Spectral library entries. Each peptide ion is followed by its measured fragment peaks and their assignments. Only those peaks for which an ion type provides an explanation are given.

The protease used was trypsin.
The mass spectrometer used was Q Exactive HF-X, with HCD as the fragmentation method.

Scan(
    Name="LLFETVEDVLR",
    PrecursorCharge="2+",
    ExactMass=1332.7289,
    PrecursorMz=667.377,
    m_z=np.array([120.08,173.13,175.12,199.18,201.13,227.18,233.17,249.13,261.16,277.12,288.21,360.16,374.25,378.17,387.28,390.21,502.30,503.30,545.29,631.35,730.42,831.47,942.50,960.51,1107.58,1220.67]),
    relInt=np.array([0.43,0.04,0.11,1.00,0.06,0.75,0.10,0.22,0.06,0.28,0.05,0.06,0.10,0.07,0.14,0.03,0.15,0.04,0.13,0.37,0.36,0.87,0.11,0.56,0.97,0.08]),
    assignment=["imm. F","internal TV-28","y1","a2","internal TV","b2","internal LF-28","internal FE-28","internal LF","internal FE","y2","internal FET-18","b3","internal FET","y3","internal LFE","y4","b4","y9-18^2","y5","y6","y7","y8-18","y8","y9","y10"]
)
Match confidence: confident

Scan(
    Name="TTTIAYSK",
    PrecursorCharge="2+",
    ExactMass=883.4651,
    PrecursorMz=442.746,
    m_z=np.array([129.10,130.09,136.08,147.11,175.11,203.10,216.14,234.15,468.25,581.34,682.39]),
    relInt=np.array([1.00,0.46,0.37,0.50,0.11,0.10,0.20,0.80,0.17,0.09,0.19]),
    assignment=["y1-18","y1-17","imm. Y","y1","a2","b2","y2-18","y2","y4","y5","y6"]
)
Match confidence: confident